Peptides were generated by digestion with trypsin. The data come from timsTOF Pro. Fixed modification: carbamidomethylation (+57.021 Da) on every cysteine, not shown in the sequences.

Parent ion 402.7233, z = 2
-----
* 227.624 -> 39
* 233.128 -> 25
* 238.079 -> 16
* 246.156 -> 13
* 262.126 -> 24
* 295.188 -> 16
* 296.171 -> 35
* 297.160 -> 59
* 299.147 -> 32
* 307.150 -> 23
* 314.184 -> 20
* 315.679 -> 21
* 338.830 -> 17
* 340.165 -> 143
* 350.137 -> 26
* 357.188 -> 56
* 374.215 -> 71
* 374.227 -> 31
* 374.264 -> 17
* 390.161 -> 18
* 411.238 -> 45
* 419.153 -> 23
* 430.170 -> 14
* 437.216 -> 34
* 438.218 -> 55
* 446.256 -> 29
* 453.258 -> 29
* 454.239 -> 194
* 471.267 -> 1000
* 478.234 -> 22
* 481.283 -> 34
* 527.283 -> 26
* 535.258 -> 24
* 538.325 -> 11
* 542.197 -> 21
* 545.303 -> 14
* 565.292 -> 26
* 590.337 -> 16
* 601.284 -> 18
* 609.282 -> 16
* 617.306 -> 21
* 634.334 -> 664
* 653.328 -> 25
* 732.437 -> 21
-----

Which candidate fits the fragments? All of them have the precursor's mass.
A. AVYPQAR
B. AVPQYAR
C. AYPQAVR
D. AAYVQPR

A = AVYPQAR. Series b and y, matched ions: 4 for A, 2 for B, 0 for C and 0 for D.

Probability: 99%
Ions assigned:
* 227.624 = y(4)-NH3++
* 246.156 = y(2)
* 357.188 = y(3)-NH3
* 374.215 = y(3)
* 453.258 = y(4)-H2O
* 454.239 = y(4)-NH3
* 471.267 = y(4)
* 617.306 = y(5)-NH3
* 634.334 = y(5)